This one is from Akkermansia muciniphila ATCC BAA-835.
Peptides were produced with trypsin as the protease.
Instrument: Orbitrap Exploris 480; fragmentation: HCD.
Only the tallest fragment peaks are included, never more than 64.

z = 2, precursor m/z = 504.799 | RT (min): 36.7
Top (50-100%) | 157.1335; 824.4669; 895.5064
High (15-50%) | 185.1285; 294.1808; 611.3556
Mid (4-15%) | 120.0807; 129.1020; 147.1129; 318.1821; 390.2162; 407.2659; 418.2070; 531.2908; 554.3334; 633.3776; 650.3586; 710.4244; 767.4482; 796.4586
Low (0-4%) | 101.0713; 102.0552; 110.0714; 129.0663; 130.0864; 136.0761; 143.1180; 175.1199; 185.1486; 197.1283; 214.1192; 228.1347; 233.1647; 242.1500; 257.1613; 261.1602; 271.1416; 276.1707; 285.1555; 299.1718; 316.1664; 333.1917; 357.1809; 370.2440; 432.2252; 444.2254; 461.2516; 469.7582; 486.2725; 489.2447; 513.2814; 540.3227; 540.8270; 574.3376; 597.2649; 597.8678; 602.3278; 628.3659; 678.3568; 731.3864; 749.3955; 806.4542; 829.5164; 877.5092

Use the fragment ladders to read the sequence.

The precursor ion at m/z 504.799 carries charge 2+, so its neutral mass is 1007.583 Da.

y ladder, read from the C-terminal end, beginning with water plus a proton (19.018):
y1 147.1129: +128.0951 = K
y2 294.1808: +147.0679 = F
y3 407.2659: +113.0851 = L/I
y4 554.3334: +147.0675 = F
y5 611.3556: +57.0222 = G
y6 710.4244: +99.0688 = V
y7 767.4482: +57.0238 = G
y8 824.4669: +57.0187 = G
y9 895.5064: +71.0395 = A
From: last y ion; to: whole peptide (MH+); difference: 113.08 = L/I

The b series is read from the N-terminus and starts from a proton (1.007):
b2 185.1285: +184.1212 = possibly A + L/I
b3 242.1500: +57.0215 = G
b4 299.1718: +57.0218 = G
b? 602.3278: +303.1560 = possibly F + R, or M(+15.99) + R
What is left from the last b ion to MH+ less water: 388.25 = a stretch of undetermined residues

With a calculated mass of 1007.580 Da, LAGGVGFLFK is the matched peptide. Caveat: nothing in these steps tells L from I.

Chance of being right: 0.99
Interpreted peaks: 824.4669 y8 | 895.5064 y9 | 157.1335 a2 | 185.1285 b2 | 611.3556 y5 | 294.1808 y2 | 407.2659 y3 | 129.1020 y1-H2O | 767.4482 y7 | 147.1129 y1 | 120.0807 immonium F | 554.3334 y4 | 710.4244 y6 | 318.1821 int. GFL | 130.0864 y1-NH3 | 602.3278 b7 | 574.3376 a7 | 242.1500 b3 | 276.1707 y2-H2O | 285.1555 int. AGGV | 261.1602 int. FL | 299.1718 b4 | 271.1416 int. GGVG | 233.1647 int. FL-CO | 101.0713 int. AG-CO | 214.1192 int. GGV | 129.0663 int. AG